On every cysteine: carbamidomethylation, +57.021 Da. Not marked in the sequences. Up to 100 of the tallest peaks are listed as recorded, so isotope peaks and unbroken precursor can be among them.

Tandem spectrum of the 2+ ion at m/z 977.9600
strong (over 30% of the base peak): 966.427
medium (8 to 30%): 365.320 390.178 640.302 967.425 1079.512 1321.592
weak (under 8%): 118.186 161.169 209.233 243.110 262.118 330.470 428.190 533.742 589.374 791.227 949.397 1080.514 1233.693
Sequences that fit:
- FNQMLNQIPNDYQSSR | 90%
Elemental formula: C83H127N25O28S; Monoisotopic mass: 1953.9003 Da; Mass error: +2.6 ppm; Explained intensity: 70%; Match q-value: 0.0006; Protein match: Collagen alpha-1(XII) chain (COL12A1, Q99715); Residues: 2923-2938; Taxon: Homo sapiens; Precursor neutral mass: 1953.905 Da; Residues whose order the peaks leave open: F1-N2, M4-Q7, P9-D11, Y12-R16
Fragment matches: NQ internal (243.110), b2 (262.118), b3 (390.178), y5 (640.302), y8-NH3 (949.397), y8 (966.427), y8 13C (967.425), y9 (1079.512), y9 13C (1080.514)

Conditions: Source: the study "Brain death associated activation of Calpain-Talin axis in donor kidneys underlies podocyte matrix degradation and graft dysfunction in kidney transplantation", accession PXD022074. The specimen is from Homo sapiens. Experimental condition: run type: fraction series; material: kidney cortex biopsy, pooled; fraction: gel slice 02. Proteolysis: trypsin. Measured on Q Exactive HF.